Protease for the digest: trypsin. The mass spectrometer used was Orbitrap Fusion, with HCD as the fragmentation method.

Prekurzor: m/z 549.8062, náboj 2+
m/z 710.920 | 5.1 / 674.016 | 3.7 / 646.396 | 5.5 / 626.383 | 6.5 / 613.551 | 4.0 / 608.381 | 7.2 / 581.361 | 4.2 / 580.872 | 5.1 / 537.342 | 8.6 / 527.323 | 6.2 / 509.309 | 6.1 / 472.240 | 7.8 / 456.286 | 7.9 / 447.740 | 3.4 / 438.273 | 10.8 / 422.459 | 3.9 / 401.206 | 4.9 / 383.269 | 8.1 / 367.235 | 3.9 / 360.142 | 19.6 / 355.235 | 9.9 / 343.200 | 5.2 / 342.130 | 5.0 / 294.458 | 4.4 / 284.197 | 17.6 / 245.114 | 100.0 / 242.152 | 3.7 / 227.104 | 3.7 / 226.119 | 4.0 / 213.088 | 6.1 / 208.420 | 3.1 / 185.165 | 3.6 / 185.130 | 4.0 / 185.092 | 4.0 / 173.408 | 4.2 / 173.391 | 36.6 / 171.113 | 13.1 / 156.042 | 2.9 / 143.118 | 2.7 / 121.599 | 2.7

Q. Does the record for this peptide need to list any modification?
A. No, none.

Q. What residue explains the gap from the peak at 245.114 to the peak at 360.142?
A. Measured gap 115.028 versus residue mass 115.027: a match to aspartate (D).

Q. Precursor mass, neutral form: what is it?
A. M = (m/z − 1.00728) × 2 = 1097.598 Da.

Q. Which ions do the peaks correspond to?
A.
143.118: a2
171.113: b2
185.092: int. DP-CO
185.130: int. AL
213.088: int. DP
227.104: y2-H2O
245.114: y2
284.197: b3
342.130: y3-H2O
343.200: int. VATA
355.235: int. ALVA
360.142: y3
383.269: b4
401.206: int. TAID
537.342: b6-H2O
608.381: b7-H2O
626.383: b7

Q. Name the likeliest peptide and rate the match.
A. VALVATAIDPE
Confidence: confident, 99%
Close rivals: none in contention

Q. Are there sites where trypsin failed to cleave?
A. None present.

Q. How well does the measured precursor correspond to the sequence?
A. We calculate m/z 549.8057, so the error is +0.9 ppm.

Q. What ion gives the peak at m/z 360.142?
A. Identity of m/z 360.142: y3 - the last 3 residues (DPE), charge 1+.

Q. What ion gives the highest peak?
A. The ion at m/z 245.114 is y2, corresponding to the last 2 residues (PE), charge 1+.